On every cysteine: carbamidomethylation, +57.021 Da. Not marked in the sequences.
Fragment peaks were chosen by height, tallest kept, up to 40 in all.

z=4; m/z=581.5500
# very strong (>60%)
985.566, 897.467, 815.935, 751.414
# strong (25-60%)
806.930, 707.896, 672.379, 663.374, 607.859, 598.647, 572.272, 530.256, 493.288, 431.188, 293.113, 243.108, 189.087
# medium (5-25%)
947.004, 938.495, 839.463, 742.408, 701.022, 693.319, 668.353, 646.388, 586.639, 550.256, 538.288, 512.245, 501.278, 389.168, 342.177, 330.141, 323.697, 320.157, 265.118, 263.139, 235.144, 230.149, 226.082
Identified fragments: 646.388 is y(6) | 323.697 is y(6)++ | 985.566 is y(9) +PLE | 493.288 is y(9)++ | 607.859 is y(11)++ +TK | 672.379 is y(12)++ +E | 707.896 is y(13)++ +A | 751.414 is y(14)++ +S | 501.278 is y(14)+++ | 815.935 is y(15)++ +E | 897.467 is y(16)++ +Y | 598.647 is y(16)+++ | 947.004 is y(17)++ +V | 189.087 is b(2) +TS | 431.188 is b(4) +NQ | 530.256 is b(5) +V | 693.319 is b(6) +Y | 663.374 is y(12)-H2O++ | 742.408 is y(14)-H2O++ | 806.930 is y(15)-H2O++ | 938.495 is y(17)-NH3++ | 512.245 is b(5)-H2O | 230.149 is int(TK) | 235.144 is int(VY-CO) | 243.108 is int(NQ) | 263.139 is int(VY) | 265.118 is int(YE-CO) | 293.113 is int(YE) | 330.141 is int(SNQ) | 342.177 is int(NQV) | 389.168 is int(SAET)
Putative peptide: TSNQVYESAETKPLEGEGKKK
Match probability: 0.99
Elemental formula: C99H163N27O37
Monoisotopic mass: 2322.1703 Da
Matched intensity: 86%
Protein: ATP synthase subunit gamma (CTHT_0057740, G0SCM3)
Position in protein: 74-94
Species: Chaetomium thermophilum
Residues the ladder does not order: T1-S2, N3-Q4, T11-K12, P13-E15, G16-K21

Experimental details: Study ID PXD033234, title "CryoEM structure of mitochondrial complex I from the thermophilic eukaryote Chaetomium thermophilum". The sample under study is from Thermochaetoides thermophila. Conditions of this sample: material: purified mitochondrial complex I. Protein digestion was performed with trypsin. Tandem mass spectra were obtained on Orbitrap Fusion Lumos by means of HCD fragmentation.